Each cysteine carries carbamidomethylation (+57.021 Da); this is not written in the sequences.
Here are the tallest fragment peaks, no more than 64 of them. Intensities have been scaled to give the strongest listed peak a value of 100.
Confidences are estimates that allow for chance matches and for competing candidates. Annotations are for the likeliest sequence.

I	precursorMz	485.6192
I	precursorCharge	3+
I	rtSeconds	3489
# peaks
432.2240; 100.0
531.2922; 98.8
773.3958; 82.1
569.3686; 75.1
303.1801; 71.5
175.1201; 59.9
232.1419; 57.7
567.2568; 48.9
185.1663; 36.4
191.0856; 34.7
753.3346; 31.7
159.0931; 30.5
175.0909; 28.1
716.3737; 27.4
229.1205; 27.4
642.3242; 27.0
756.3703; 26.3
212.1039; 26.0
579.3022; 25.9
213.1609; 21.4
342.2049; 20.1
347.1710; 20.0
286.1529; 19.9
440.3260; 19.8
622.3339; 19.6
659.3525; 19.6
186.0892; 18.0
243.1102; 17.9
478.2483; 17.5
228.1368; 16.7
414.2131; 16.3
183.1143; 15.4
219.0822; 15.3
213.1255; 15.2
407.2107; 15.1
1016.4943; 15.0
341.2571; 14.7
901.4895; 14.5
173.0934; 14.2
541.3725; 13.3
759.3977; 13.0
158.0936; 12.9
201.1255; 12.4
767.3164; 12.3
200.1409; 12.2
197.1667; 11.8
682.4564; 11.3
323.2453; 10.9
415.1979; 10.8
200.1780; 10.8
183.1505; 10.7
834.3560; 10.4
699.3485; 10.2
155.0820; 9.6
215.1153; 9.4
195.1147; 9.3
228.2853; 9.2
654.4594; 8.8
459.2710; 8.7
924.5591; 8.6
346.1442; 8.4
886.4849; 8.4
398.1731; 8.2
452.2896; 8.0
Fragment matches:
y1	175.12
y2	303.18
y3	432.22
y4	531.29
y5	659.35
y6	716.37
y7	773.40
y8	886.48
b3	341.26
b4	440.33
b5	569.37
b6	682.46
b9	924.56
y1-17	158.09
y2-17	286.15
y3-18	414.21
y3-17	415.20
y5-17	642.32
y6-17	699.35
y7-17	756.37
b3-18	323.25
a2	200.18
a5	541.37
a6	654.46
VI-28 internal	185.17
GQ internal	186.09
QV-28 internal	200.14
VE-28 internal	201.13
VI internal	213.16
QV internal	228.14
VE internal	229.12
GGQ internal	243.11
IVE internal	342.20
Peptide candidates:
  KVIVEIGGQVEQR (very high)
Modified residues: none
Molecular formula: C63H111N19O20
Theoretical neutral mass: 1453.8253 Da
Backbone bonds with an ion: 10 of 12

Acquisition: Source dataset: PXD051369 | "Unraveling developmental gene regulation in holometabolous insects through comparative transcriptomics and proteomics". Species sampled: Bombyx mori. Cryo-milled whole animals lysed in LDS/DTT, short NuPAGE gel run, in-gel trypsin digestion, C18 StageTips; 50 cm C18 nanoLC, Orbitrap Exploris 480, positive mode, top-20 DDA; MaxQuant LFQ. Experimental condition: material: whole animal; time: egg, freshly laid (white); stage: egg. Digest: trypsin. Acquisition: HCD on Orbitrap Exploris 480.